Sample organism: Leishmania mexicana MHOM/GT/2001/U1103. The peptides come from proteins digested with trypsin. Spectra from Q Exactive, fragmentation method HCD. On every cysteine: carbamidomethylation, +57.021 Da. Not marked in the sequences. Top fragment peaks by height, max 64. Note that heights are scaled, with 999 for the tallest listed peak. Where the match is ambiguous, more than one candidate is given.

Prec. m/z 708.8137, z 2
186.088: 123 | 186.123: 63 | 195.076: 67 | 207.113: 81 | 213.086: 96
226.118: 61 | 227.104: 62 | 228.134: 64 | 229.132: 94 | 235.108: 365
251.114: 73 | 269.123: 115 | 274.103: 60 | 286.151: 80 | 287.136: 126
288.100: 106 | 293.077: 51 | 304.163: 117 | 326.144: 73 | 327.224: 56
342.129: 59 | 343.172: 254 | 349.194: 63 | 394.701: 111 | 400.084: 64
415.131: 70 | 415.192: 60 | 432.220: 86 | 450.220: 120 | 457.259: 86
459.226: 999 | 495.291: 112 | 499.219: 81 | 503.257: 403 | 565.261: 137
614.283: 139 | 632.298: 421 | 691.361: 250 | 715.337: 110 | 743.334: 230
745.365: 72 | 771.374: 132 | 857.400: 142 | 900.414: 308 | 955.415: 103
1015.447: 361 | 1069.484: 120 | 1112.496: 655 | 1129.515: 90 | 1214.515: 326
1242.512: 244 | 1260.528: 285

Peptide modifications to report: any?
Yes, this peptide carries acetylation on the N-terminus.

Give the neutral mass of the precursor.
The expression (m/z − 1.00728) × 2 evaluates to 1415.613 Da.

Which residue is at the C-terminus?
R = arginine.

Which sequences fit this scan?
(ac)-MNPDEREAQER
Estimated confidence: firm, 99%

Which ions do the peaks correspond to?
459.226: y7++
1112.496: y9-NH3
632.298: y5
503.257: y4
1015.447: y8-NH3
1214.515: a10
900.414: y7-NH3
1242.512: b10
614.283: y5-H2O
565.261: y9++
771.374: y6-NH3
287.136: y2-NH3
450.220: y7-H2O++
304.163: y2
394.701: y6++
288.100: b2
213.086: int PD
1129.515: y9
432.220: y3
286.151: y2-H2O
415.192: y3-NH3
342.129: int PDE

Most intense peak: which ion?
The peak at m/z 459.226 is y7++: the last 7 residues (EREAQER), charge 2+.

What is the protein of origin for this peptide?
Uncharacterized protein (LMXM_15_1545, E9AQF2), residues 1 to 11.

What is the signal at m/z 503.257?
m/z 503.257 is labelled y4, which refers to the last 4 residues (AQER), charge 1+.

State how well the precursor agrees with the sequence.
m/z (calc) = 708.8122; error = +2.0 ppm.